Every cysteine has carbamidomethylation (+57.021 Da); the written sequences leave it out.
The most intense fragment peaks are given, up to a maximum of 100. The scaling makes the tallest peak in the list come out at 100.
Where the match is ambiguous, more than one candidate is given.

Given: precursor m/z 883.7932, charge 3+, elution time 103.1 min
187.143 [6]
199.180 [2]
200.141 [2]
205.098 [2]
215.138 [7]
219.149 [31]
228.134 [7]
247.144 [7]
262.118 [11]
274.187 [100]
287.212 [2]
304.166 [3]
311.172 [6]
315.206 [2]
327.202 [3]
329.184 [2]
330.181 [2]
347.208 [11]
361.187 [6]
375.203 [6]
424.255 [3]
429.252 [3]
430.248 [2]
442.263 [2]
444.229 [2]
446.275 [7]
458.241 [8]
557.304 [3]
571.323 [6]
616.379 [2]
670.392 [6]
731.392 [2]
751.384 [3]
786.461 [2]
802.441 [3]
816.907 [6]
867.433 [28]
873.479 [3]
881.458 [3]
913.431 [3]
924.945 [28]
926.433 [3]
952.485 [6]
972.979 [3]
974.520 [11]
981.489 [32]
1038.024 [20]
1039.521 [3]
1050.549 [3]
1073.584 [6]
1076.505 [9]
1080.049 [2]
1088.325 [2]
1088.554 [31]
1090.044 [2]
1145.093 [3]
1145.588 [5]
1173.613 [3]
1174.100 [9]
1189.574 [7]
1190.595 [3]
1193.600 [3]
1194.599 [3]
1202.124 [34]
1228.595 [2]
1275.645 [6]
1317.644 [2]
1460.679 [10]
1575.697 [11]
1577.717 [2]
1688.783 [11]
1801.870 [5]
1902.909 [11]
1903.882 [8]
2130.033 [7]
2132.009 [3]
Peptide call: VFGGLTLLDTMQSQSGVEAIRGDVR (near certain, 99%)
Mods: none
Molecular formula: C113H189N33O38S
Theoretical neutral mass: 2648.3592 Da
Precursor error: -0.5 ppm
Backbone bonds with an ion: 13 of 24
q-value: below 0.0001
From protein: Ribonucleoside-diphosphate reductase subunit beta (nrdF, A0AAX1K4Q9)
Order taken from the database: Q12-E18, A19-D23, V24-R25
Assignments: y2 = 274.19, y7 = 786.46, y14^2+ = 751.38, y15^2+ = 816.91, y16^2+ = 867.43, y17^2+ = 924.95, y18^2+ = 981.49, y19^2+ = 1038.02, y20^2+ = 1088.55, y21^2+ = 1145.09, y22^2+ = 1173.61, y23^2+ = 1202.12, y24^2+ = 1275.65, b2 = 247.14, b3 = 304.17, b4 = 361.19, y18-NH3^2+ = 972.98, y20-NH3^2+ = 1080.05, y23-NH3^2+ = 1193.60, b6-H2O = 557.30, b7-H2O = 670.39, a2 = 219.15, internal LT-CO = 187.14, internal FG = 205.10, internal LT = 215.14, internal GGL = 228.13, internal FGG = 262.12, internal GGLT = 329.18, internal FGGL = 375.20, y21^2+ 13C = 1145.59

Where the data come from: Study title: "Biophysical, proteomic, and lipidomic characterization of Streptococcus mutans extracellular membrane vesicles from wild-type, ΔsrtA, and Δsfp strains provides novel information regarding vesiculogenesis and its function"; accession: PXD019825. The sample analysed here came from Streptococcus mutans serotype C. The proteins underwent trypsin digestion. Recorded on Q Exactive HF.